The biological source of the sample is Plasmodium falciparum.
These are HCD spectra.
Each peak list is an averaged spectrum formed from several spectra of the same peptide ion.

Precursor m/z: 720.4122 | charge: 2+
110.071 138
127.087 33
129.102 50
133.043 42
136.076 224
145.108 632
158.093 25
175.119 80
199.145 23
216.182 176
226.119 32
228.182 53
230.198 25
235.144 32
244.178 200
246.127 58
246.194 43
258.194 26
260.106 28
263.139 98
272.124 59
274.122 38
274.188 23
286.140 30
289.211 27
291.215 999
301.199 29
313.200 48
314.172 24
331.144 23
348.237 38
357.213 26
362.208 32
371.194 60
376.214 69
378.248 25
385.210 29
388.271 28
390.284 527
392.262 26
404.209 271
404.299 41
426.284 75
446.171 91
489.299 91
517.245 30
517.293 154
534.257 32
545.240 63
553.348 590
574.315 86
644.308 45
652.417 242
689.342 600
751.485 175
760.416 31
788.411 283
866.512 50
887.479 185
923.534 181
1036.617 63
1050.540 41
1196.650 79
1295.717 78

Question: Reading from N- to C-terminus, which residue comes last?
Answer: Lysine, K.

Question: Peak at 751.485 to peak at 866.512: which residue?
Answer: The match is aspartate (D): gap 115.027, residue mass 115.027.

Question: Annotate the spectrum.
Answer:
* 133.043 = immonium C(cam)
* 136.076 = immonium Y
* 145.108 = cleaved tag
* 199.145 = internal VV
* 216.182 = a(1)+
* 235.144 = internal VY-CO
* 244.178 = b(1)+
* 246.127 = internal C[Carbamidomethyl]L-CO
* 263.139 = internal VY
* 272.124 = internal GDV
* 274.122 = internal C[Carbamidomethyl]L
* 274.188 = y(1)-NH3+
* 286.140 = internal LGD
* 291.215 = y(1)+
* 314.172 = internal DVV
* 331.144 = internal C[Carbamidomethyl]LG
* 362.208 = internal VVY
* 371.194 = internal GDVV
* 376.214 = a(2)+
* 385.210 = internal LGDV
* 390.284 = y(2)+
* 404.209 = b(2)+
* 446.171 = internal C[Carbamidomethyl]LGD
* 489.299 = a(3)+
* 517.293 = b(3)+
* 553.348 = y(3)+
* 574.315 = b(4)+
* 652.417 = y(4)+
* 689.342 = b(5)+
* 751.485 = y(5)+
* 760.416 = a(6)+
* 788.411 = b(6)+
* 866.512 = y(6)+
* 887.479 = b(7)+
* 923.534 = y(7)+
* 1036.617 = y(8)+
* 1050.540 = b(8)+
* 1196.650 = y(9)+

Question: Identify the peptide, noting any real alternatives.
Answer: [iTRAQ4plex]-VC[Carbamidomethyl]LGDVVYVK[iTRAQ4plex]
Posterior probability: 99%

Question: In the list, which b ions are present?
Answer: b1, b2, b3, b4, b5, b6, b7 and b8.

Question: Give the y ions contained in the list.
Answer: y1, y2, y3, y4, y5, y6, y7, y8 and y9.

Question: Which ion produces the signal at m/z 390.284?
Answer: The peak at m/z 390.284 comes from y(2)+, that is, the last 2 residues (VK), charge 1+.